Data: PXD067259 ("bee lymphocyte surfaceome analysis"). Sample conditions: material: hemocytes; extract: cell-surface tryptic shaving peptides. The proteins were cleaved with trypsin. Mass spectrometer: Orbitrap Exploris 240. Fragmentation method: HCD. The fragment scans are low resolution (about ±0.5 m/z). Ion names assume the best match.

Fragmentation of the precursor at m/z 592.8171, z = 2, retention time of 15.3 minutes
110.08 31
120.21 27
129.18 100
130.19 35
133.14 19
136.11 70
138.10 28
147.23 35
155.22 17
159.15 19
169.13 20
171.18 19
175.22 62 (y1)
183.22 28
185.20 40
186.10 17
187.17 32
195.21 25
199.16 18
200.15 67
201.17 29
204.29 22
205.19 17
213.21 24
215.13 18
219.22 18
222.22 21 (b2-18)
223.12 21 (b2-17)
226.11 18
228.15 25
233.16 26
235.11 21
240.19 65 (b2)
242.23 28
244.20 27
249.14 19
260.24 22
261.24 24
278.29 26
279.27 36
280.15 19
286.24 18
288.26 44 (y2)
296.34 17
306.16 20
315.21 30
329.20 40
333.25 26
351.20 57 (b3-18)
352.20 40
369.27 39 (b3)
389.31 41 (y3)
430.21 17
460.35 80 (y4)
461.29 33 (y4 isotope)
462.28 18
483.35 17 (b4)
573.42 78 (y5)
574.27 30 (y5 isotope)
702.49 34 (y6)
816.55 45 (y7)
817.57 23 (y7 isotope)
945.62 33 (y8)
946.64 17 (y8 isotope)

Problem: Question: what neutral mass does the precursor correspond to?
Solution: 1183.620 Da = 2 × (m/z − 1.00728).

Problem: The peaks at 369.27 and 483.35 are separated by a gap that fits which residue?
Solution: It works out to 114.08, which fits asparagine (N) (residue mass 114.04).

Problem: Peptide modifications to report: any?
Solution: Yes. What should be reported: cyclisation to pyroglutamate on the N-terminus.

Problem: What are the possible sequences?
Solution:
1. [Gln->pyro-Glu]-QKENEIATLR | 0.99